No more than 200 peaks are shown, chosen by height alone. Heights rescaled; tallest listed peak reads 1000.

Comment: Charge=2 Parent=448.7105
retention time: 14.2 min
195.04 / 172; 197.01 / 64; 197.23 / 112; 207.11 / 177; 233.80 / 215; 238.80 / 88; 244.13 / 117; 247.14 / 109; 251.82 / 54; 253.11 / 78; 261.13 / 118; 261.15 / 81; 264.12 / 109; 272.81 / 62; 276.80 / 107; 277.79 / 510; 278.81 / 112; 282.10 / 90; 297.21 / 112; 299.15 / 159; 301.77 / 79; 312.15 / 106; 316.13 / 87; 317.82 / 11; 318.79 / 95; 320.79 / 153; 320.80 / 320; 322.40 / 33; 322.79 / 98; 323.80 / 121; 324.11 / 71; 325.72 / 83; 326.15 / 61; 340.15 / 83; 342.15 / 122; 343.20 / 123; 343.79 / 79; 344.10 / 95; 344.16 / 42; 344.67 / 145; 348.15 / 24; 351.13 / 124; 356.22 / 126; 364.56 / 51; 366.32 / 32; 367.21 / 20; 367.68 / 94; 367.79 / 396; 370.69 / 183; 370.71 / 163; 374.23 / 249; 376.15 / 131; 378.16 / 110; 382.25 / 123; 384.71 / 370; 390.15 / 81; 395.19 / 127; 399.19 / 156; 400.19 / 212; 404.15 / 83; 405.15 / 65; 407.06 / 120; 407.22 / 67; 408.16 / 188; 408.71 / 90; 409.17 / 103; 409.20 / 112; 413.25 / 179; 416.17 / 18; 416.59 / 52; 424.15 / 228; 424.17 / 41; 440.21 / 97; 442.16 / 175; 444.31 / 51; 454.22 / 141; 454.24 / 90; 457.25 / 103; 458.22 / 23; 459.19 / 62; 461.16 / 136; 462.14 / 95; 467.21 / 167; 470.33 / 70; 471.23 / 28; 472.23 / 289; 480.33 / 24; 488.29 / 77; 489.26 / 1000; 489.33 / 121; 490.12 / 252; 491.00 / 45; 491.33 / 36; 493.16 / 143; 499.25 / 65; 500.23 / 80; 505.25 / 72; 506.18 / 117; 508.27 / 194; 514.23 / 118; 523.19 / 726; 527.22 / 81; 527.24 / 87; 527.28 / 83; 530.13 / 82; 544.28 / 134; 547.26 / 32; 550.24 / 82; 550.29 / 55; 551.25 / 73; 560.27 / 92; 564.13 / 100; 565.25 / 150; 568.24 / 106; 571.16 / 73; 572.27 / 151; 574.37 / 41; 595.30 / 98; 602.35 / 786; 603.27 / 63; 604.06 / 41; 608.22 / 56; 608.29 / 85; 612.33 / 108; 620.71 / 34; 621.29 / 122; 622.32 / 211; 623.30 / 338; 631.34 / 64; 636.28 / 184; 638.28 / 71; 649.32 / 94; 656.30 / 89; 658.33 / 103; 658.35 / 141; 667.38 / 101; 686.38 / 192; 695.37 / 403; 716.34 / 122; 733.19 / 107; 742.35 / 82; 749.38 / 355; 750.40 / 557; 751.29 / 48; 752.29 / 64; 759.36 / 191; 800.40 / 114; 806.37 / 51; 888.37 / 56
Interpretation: M[Oxidation]M[Oxidation]LDLNK
Assignment confidence: 0.99
Mods: oxidation on M1 and oxidation on M2
Precursor mass error: -8.8 ppm
Intensity explained: 21%
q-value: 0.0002
Organism: Bos taurus
Precursor neutral mass: 895.406 Da
Residues whose order the peaks leave open: N6-K7
Assigned peaks:
ion	m/z
y2-NH3	244.13
y2	261.15
b3-CH4SO	344.16
y3	374.23
internal-M[Oxidation]LD	376.15
b3-H2O	390.15
b3	408.16
b4-CH4SO	459.19
y4-NH3	472.23
y4	489.26
b4	523.19
b5-CH4SO	572.27
y5	602.35
y6	749.38

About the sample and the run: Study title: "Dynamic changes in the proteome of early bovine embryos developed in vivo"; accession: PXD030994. The sample was sourced from Bos taurus. Experimental condition: strain: Holstein (donor dams); material: pooled embryos; setting: developed in vivo; time: 8-12 cell stage. Proteins were cut into peptides with trypsin. The spectra were recorded on timsTOF Pro.